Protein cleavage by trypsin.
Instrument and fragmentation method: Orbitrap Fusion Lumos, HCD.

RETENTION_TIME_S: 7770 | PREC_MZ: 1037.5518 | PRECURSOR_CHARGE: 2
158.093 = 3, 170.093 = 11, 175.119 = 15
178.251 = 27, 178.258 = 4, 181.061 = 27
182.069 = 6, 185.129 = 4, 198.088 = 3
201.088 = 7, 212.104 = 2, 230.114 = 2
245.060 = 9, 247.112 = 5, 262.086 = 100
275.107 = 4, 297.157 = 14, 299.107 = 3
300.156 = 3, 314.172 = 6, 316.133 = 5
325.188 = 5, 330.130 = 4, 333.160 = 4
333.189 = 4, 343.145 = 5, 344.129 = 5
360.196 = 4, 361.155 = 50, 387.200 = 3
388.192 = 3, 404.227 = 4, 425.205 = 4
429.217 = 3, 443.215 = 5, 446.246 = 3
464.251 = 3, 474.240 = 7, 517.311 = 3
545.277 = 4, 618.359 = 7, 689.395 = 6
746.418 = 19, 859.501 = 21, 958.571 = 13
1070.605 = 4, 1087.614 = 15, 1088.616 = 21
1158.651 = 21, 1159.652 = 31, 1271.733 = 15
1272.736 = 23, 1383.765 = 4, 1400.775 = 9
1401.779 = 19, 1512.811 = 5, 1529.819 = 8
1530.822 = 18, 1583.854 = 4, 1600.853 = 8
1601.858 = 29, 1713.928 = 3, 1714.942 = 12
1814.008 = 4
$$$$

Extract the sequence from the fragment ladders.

With a charge of 2+, the precursor at m/z 1037.5518 amounts to 2073.089 Da as a neutral molecule.

y ladder, read from the C-terminal end, beginning with water plus a proton (19.018):
y1 175.119: +156.101 = R
y3 333.189: +158.070 = a gap that fits A + S, or G + T (order open)
y4 404.227: +71.038 = A
y5 517.311: +113.084 = L/I
y6 618.359: +101.048 = T
y7 689.395: +71.036 = A
y8 746.418: +57.023 = G
y9 859.501: +113.083 = L/I
y10 958.571: +99.070 = V
y11 1087.614: +129.043 = E
y12 1158.651: +71.037 = A
y13 1271.733: +113.082 = L/I
y14 1400.775: +129.042 = E
y15 1529.819: +129.044 = E
y16 1600.853: +71.034 = A
y17 1713.928: +113.075 = L/I
Last y ion to MH+: 360.17 = a gap, not read here

b series | from N-terminus | start H+ (1.007):
b2 262.086: +261.079 = a gap that fits C(+57.02) + T, or M(+15.99) + N (order open)
b3 361.155: +99.069 = V
b4 474.240: +113.085 = L/I
b5 545.277: +71.037 = A

Together the steps give {261.079}VLAEELAEVLGATLA{158.070}R, with each open stretch written as its mass. Leu and Ile weigh the same, so both are written L.

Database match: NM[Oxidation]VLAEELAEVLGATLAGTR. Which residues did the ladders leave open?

The gap of 261.079 is NM[Oxidation], calculated 261.078.
The gap of 158.070 is GT, calculated 158.069.
Its calculated mass is 2073.078 Da, and the precursor gives 2073.089.

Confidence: confident
Peak identities:
y1-NH3 158.093
y1 175.119
internal LA 185.129
b2-CH4SO 198.088
internal AE 201.088
internal GAT-H2O 212.104
internal GAT 230.114
b2-NH3 245.060
internal M[Oxidation]V 247.112
b2 262.086
b3-CH4SO 297.157
internal AEV 300.156
internal LAE 314.172
internal AEE 330.130
a3 333.160
y3 333.189
b3-H2O 343.145
b3-NH3 344.129
internal M[Oxidation]VL 360.196
b3 361.155
y4-NH3 387.200
y4 404.227
internal LAEE 443.215
a4 446.246
b4 474.240
y5 517.311
b5 545.277
y6 618.359
y7 689.395
y8 746.418
y9 859.501
y10 958.571
y11 1087.614
y12 1158.651
y13 1271.733
y14 1400.775
y15 1529.819
y16 1600.853
y17 1713.928